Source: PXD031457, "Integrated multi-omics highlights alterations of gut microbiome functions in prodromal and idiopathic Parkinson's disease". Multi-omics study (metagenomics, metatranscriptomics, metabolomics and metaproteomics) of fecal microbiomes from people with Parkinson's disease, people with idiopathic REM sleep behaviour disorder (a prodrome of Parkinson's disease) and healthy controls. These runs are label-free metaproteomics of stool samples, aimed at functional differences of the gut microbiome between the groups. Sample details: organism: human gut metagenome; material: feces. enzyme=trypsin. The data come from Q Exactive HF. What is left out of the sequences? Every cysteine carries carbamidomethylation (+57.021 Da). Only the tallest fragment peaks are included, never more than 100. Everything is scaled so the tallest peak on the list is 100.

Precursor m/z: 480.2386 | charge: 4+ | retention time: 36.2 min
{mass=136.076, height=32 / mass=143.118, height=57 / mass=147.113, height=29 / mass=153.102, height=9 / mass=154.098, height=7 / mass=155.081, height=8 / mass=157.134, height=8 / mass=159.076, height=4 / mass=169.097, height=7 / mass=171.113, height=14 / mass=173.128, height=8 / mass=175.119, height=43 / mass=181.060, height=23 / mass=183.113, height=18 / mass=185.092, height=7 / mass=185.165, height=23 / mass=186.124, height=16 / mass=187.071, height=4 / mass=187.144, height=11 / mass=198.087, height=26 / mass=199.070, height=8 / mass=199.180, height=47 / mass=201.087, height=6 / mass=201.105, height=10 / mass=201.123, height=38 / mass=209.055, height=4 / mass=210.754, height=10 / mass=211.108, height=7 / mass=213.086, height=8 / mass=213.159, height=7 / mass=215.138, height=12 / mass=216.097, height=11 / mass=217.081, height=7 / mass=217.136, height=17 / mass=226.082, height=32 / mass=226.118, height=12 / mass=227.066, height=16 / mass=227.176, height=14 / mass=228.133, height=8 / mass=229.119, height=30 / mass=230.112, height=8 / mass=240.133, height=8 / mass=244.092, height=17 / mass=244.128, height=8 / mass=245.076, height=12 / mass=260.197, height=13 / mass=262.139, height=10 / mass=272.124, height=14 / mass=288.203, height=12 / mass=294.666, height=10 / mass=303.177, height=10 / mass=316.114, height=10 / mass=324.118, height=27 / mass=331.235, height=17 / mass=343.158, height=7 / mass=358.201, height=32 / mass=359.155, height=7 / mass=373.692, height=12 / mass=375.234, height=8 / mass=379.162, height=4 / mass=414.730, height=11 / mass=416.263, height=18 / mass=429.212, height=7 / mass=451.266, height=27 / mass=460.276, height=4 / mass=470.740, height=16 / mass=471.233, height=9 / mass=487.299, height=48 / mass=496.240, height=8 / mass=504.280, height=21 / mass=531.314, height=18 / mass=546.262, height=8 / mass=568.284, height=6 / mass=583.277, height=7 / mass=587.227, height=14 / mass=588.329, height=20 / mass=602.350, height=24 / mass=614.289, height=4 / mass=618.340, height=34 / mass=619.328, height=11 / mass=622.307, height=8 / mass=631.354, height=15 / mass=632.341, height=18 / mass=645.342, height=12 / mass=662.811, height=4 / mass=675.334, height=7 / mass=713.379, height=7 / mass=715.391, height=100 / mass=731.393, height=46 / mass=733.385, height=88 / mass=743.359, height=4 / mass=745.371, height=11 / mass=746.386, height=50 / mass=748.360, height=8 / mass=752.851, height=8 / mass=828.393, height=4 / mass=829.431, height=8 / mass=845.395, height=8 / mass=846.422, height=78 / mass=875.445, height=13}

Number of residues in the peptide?
Peptide length = 16 residues.

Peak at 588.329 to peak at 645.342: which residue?
Delta = 57.013; match: glycine (G) (residue mass 57.021).

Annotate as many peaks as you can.
Y immonium at 136.076, a2 at 143.118, b2-H2O at 153.102, b2 at 171.113, y1 at 175.119, y2 at 288.203, y4++ at 294.666, y7-H2O++ at 429.212, y3 at 451.266, y14+++ at 583.277, y4 at 588.329, y10-NH3++ at 622.307, y5 at 645.342, y6 at 746.386, y12++ at 752.851, y7 at 875.445

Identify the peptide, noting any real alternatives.
  GLDKDEQEKETGHYIR	0.99

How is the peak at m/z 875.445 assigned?
The signal at m/z 875.445 is annotated y7: the last 7 residues (ETGHYIR), charge 1+.